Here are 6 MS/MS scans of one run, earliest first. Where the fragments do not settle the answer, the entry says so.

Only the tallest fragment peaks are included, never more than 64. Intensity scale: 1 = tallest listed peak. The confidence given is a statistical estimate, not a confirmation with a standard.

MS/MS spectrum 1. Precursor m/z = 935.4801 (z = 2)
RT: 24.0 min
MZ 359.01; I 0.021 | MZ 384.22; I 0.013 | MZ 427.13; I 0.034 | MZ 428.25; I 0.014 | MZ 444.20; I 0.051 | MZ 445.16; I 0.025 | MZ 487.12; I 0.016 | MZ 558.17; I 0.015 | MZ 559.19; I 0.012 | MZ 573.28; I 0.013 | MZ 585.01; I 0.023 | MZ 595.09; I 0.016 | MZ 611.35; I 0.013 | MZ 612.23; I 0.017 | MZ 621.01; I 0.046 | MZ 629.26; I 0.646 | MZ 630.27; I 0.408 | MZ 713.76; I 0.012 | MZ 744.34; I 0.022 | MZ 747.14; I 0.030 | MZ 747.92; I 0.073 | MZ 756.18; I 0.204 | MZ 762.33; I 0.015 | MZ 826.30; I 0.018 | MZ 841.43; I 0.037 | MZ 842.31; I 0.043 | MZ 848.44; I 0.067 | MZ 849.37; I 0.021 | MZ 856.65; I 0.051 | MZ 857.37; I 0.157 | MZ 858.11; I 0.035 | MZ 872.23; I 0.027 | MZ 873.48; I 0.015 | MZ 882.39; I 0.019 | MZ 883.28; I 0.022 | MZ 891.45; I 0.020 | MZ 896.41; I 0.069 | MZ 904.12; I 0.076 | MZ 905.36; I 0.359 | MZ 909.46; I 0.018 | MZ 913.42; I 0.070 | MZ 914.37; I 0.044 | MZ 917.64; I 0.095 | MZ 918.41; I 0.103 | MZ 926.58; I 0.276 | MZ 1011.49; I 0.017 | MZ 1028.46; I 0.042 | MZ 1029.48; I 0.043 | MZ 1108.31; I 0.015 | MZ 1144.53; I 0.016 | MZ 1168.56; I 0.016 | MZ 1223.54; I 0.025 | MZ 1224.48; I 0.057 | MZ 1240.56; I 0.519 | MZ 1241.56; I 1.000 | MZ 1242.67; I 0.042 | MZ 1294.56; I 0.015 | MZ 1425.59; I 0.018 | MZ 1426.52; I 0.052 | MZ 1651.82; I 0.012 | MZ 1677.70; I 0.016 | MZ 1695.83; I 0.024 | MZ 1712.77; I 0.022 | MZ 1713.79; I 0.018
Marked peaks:
427.13	y4-NH3
444.20	y4
629.26	y6
756.18	y13++
841.43	y8
848.44	b13++
926.58	parent-H2O++
1011.49	b6-H2O
1029.48	b6
1223.54	b8-H2O
1224.48	b8-NH3
1241.56	b8
1242.67	b8 13C
1294.56	y11-H2O
1426.52	b10
1695.83	b13
Suggested sequence: [+229.1629]-EQAWQ[+0.9840]RPDGQPATR (40%) or [+229.1629]-EQ[+0.9840]AWQRPDGQPATR (30%) or [+229.1629]-EQAWQRPDGQ[+0.9840]PATR (15%)
Positional isomers that this scan does not fully resolve.

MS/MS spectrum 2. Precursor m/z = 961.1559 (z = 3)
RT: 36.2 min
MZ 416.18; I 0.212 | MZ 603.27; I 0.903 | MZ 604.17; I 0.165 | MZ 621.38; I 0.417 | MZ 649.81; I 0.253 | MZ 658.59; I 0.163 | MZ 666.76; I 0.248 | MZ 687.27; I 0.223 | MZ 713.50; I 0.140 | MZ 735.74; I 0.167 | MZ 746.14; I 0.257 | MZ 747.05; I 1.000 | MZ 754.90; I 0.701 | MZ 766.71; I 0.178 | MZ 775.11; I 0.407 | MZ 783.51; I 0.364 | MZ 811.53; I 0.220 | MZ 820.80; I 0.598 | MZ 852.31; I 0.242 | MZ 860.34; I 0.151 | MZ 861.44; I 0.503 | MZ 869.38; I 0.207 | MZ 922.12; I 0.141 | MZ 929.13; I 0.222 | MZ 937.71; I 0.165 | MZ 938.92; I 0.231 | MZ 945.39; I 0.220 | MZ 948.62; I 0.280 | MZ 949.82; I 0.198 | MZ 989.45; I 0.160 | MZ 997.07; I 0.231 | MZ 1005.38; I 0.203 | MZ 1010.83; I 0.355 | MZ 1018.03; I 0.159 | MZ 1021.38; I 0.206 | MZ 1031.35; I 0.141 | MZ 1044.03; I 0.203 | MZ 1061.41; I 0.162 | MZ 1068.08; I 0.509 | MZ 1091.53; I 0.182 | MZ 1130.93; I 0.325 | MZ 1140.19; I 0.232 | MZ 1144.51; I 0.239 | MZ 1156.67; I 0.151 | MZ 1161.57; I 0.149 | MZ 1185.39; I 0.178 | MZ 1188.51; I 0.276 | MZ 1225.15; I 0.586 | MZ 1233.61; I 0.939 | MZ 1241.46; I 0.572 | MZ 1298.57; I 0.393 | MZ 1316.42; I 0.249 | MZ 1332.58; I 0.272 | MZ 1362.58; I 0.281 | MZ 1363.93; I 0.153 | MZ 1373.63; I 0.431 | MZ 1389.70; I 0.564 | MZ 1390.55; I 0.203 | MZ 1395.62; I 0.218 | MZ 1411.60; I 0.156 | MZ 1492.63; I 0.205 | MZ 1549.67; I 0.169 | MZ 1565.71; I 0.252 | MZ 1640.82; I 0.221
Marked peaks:
416.18	b2
603.27	y4
604.17	y4 13C
621.38	y11++
649.81	y12++ or b12-H2O++
687.27	b13++
735.74	b14++
754.90	y14++
783.51	y15++
820.80	b16++
852.31	b7
861.44	y7
869.38	b17++
945.39	b19-H2O++
989.45	b8
1010.83	b20++
1031.35	y9
1044.03	y21++
1068.08	b21++
1130.93	b23-H2O++
1140.19	b23++
1144.51	y10
1156.67	y23++
1185.39	y24++
1188.51	b11
1225.15	b25++
1233.61	y25++
1241.46	y11
1298.57	y12
1316.42	b12
1373.63	b13
1411.60	y13
1565.71	y15
1640.82	b16
Suggested sequence: [+229.1629]-GEPGPQGHAGAQGPP[+15.9949]GPP[+15.9949]GINGSP[+15.9949]GGK[+229.1629] (75%)

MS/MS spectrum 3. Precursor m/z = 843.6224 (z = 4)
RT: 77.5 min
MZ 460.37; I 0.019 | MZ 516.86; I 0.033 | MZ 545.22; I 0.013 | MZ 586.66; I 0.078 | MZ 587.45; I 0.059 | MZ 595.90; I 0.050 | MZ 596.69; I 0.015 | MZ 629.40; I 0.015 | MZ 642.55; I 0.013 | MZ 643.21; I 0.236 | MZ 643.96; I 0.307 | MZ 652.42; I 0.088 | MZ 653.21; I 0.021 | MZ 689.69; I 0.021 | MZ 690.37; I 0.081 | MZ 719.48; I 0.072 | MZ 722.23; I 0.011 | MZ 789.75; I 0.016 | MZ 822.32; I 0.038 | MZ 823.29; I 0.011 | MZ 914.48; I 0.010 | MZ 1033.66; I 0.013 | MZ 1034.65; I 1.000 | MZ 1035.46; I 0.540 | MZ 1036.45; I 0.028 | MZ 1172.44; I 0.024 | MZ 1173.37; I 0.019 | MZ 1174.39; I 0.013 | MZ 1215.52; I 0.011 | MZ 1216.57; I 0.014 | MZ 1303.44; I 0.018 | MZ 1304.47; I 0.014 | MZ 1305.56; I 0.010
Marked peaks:
516.86	b7++
595.90	b9++
652.42	b10++ or y15-NH3+++
690.37	b4-H2O or y16+++
822.32	b5
823.29	b5 13C
1034.65	y16++
1172.44	b9-H2O
1173.37	b9-H2O 13C
Suggested sequence: [+229.1629]-SC[+57.0215]AC[+57.0215]NPLGTIPGGN[+0.9840]PC[+57.0215]DSETGHC[+57.0215]YC[+57.0215]K[+229.1629] (25%) or [+229.1629]-SC[+57.0215]AC[+57.0215]NPLGTIPGGNPC[+57.0215]DSETGHC[+57.0215]YC[+57.0215]K[+229.1629] with an M+1 precursor (25%)
A deamidated peptide is hard to tell from a heavier isotope of the unmodified one.

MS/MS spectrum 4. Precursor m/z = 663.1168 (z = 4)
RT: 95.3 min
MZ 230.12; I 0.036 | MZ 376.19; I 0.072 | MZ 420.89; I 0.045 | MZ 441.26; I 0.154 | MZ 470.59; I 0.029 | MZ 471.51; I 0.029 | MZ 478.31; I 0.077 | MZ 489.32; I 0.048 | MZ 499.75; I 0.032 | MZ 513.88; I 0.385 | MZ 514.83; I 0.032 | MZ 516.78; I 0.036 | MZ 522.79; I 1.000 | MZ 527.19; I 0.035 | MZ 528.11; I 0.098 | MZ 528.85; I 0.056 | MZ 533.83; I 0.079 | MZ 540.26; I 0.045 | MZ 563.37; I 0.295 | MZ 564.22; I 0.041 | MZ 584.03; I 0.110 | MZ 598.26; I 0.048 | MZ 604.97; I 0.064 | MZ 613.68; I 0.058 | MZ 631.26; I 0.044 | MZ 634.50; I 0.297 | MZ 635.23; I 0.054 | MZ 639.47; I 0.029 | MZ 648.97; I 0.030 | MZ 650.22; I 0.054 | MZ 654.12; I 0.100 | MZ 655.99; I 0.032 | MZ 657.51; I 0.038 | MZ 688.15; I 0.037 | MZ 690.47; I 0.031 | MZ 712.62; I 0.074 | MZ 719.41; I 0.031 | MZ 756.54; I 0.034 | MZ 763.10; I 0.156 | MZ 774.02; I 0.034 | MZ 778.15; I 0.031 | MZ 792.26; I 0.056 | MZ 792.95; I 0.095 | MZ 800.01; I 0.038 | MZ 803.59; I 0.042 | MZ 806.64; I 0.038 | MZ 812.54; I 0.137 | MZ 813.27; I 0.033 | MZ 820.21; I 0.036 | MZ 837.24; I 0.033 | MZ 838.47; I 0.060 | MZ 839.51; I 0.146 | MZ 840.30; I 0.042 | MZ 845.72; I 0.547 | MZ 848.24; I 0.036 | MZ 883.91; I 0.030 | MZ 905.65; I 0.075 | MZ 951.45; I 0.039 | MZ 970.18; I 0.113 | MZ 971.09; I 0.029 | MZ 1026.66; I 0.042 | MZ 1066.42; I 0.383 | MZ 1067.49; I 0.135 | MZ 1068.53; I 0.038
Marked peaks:
513.88	b9++
522.79	b12-H2O+++
563.37	b10++
712.62	y10++
763.10	y11++
792.95	b12++
812.54	y12++ or a7
845.72	b20+++
951.45	y8-H2O
970.18	y15++
1066.42	y9
1067.49	y9 13C
Suggested sequence: HPLHLLEDAVTK[+229.1629]PELRPC[+57.0215]PTP (99%)
Mods: a TMT 6/10/11-plex tag on K12 and carbamidomethylation on C18; Molecular formula: C116[13C]4H194N31[15N]O33S; Calculated mass: 2648.4311 Da; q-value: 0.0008

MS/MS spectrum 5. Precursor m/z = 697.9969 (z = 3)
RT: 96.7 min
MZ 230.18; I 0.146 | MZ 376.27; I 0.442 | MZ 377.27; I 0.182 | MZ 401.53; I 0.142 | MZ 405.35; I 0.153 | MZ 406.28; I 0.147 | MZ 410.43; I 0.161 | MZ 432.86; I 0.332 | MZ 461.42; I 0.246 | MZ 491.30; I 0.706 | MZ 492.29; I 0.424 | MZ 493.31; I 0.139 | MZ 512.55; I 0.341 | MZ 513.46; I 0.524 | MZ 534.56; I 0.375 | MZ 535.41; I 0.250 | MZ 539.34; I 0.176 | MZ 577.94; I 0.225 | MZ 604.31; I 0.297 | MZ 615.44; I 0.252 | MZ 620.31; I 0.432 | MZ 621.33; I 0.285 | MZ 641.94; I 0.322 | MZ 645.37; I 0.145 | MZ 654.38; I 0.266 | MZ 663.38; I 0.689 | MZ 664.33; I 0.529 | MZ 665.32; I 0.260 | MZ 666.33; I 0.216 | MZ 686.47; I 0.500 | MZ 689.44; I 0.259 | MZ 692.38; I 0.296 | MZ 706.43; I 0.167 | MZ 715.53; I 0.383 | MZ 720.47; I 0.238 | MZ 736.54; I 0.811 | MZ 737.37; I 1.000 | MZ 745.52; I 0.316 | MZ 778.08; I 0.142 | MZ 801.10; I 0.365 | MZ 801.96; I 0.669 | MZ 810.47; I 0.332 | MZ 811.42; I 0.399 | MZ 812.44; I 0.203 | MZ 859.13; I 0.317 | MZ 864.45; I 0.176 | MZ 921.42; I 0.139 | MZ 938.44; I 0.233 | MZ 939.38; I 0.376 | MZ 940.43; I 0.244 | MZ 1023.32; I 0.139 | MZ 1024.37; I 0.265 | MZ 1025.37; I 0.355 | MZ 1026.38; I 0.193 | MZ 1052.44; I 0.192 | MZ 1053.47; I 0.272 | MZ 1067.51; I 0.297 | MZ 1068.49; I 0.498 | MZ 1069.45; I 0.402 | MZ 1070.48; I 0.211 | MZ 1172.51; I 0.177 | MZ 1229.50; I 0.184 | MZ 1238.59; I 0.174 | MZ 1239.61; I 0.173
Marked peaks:
376.27	y1
410.43	y5++
491.30	y2
513.46	y7++
534.56	b7++
577.94	y8++
620.31	y3
641.94	y9++
645.37	b4-H2O
663.38	b4
706.43	y10-H2O++
715.53	y10++
801.10	b12++
810.47	b5
859.13	b13++
921.42	b6-NH3
938.44	b6
1025.37	y7
1026.38	y7 13C
1067.51	b7
Suggested sequence: [+229.1629]-YNGVFQECCQAEDK[+229.1629] (90%)
Mods: a TMT 6/10/11-plex tag on the N-terminus and a TMT 6/10/11-plex tag on K14; Molecular formula: C84[13C]8H140N20[15N]2O29S2; Calculated mass: 2090.9807 Da

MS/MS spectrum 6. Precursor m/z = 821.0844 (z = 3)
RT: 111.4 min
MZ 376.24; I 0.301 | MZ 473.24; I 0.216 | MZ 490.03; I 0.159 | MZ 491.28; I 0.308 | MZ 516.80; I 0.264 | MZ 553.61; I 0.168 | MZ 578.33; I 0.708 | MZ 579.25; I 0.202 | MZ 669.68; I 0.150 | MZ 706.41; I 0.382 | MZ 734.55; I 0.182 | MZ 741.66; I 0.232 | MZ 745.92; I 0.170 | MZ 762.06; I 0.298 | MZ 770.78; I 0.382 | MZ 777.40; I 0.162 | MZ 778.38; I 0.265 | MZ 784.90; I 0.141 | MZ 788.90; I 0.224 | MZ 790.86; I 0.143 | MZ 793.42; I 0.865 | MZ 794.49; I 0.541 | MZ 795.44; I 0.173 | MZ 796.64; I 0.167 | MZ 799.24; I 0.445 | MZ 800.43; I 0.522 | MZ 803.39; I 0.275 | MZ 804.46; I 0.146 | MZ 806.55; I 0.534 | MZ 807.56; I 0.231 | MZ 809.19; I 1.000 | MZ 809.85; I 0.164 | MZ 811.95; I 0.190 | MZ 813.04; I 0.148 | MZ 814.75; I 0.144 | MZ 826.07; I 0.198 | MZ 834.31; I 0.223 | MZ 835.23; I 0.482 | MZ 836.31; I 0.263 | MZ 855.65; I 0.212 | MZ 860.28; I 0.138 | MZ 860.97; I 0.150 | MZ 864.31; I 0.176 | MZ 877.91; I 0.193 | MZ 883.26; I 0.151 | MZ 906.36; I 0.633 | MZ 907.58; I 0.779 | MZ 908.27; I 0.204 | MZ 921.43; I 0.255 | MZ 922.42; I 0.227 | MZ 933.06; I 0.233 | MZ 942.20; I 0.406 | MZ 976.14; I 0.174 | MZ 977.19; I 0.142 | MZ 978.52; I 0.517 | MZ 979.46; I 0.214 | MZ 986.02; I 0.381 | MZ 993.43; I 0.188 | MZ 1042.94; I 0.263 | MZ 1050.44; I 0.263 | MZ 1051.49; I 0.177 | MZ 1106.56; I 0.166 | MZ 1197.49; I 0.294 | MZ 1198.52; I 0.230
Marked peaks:
376.24	y1
473.24	y2-H2O
491.28	y2
578.33	y3
579.25	y3 13C
706.41	y4
734.55	y12++
770.78	b12++
778.38	y13++
793.42	y5
794.49	y5 13C
799.24	b13++
814.75	parent-H2O+++
834.31	b14++
864.31	y6
877.91	b15++
906.36	b6
921.43	y7
933.06	b16-H2O++
942.20	b16++
978.52	y8
979.46	y8 13C
993.43	b7
1042.94	b18++
1050.44	b8
1051.49	b8 13C
1197.49	b9
1198.52	b9 13C
Suggested sequence: [+229.1629]-TFDEIASGFRQ[+0.9840]GGASQSDK[+229.1629] with an M+1 precursor (90%)
Mods: a TMT 6/10/11-plex tag on the N-terminus, deamidation on Q11 and a TMT 6/10/11-plex tag on K19; Molecular formula: C100[13C]8H168N26[15N]2O37; Calculated mass: 2459.2334 Da

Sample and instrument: Taxon: Homo sapiens. Brain capillaries lysed in DDM buffer, sonicated, reduced/alkylated, TCA-precipitated, LysC/trypsin digested, TMT 10-plex labelled, pooled, high-pH reversed-phase fractionated into 8 fractions; LC-MS2/MS3 on Orbitrap Fusion. The proteins were cleaved with trypsin. Instrument and fragmentation method: Orbitrap Fusion, CID. Low-resolution MS/MS; allow 0.5 m/z on fragment masses.